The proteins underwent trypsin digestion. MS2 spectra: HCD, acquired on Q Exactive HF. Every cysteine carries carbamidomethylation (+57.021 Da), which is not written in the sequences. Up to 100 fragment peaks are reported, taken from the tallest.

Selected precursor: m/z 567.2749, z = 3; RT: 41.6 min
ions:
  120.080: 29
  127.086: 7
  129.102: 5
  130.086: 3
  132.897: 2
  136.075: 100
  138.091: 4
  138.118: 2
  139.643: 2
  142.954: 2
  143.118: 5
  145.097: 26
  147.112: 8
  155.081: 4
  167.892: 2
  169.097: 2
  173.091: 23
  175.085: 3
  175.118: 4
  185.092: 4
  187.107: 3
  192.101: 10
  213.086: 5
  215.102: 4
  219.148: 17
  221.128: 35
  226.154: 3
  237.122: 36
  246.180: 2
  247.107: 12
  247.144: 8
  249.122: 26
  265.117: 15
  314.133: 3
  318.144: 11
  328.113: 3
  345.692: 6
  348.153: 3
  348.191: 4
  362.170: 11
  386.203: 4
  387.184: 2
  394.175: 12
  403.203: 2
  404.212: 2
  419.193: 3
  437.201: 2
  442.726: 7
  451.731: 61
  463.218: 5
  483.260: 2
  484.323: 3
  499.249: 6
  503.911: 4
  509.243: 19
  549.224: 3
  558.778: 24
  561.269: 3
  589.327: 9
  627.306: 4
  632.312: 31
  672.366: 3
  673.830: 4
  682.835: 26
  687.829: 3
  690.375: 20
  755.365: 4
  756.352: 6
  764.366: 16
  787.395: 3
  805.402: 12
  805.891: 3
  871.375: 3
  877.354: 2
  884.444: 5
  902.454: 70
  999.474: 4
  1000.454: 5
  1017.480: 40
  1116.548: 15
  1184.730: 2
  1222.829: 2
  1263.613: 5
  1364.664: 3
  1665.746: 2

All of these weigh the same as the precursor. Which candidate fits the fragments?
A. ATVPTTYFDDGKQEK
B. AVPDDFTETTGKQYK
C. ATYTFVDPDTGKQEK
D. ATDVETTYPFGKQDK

C fits best.

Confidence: confident
Interpreted peaks: 120.08 [F immonium]; 129.10 [y1-H2O]; 130.09 [y1-NH3]; 136.08 [Y immonium]; 145.10 [a2]; 147.11 [y1]; 155.08 [b2-H2O]; 173.09 [b2]; 185.09 [internal-DP-CO]; 187.11 [internal-VD-CO]; 213.09 [internal-DP]; 215.10 [internal-VD]; 219.15 [internal-FV-CO]; 221.13 [internal-TF-CO]; 237.12 [internal-TY-CO]; 247.11 [internal-TY-H2O]; 247.14 [internal-FV]; 249.12 [internal-TF]; 265.12 [internal-TY]; 314.13 [internal-PDT]; 318.14 [b3-H2O]; 328.11 [internal-DPD]; 345.69 [y6 2+]; 348.19 [internal-TFV]; 362.17 [internal-FVD]; 386.20 [y3-H2O]; 387.18 [y3-NH3]; 403.20 [y7 2+]; 404.21 [y3]; 419.19 [b4-H2O]; 437.20 [b4]; 442.73 [y8-H2O 2+]; 451.73 [y8 2+]; 463.22 [internal-TFVD]; 499.25 [internal-PDTGK]; 509.24 [y9 2+]; 558.78 [y10 2+]; 561.27 [prec-H2O 3+]; 589.33 [y5]; 627.31 [internal-PDTGKQ]; 632.31 [y11 2+]; 672.37 [y6-H2O]; 673.83 [y12-H2O 2+]; 682.84 [y12 2+]; 690.38 [y6]; 755.37 [y13-H2O 2+]; 764.37 [y13 2+]; 787.40 [y7-H2O]; 805.40 [y7]; 805.89 [y14-H2O 2+]; 884.44 [y8-H2O]; 902.45 [y8]; 999.47 [y9-H2O]; 1000.45 [y9-NH3]; 1017.48 [y9]; 1116.55 [y10]; 1263.61 [y11]; 1364.66 [y12]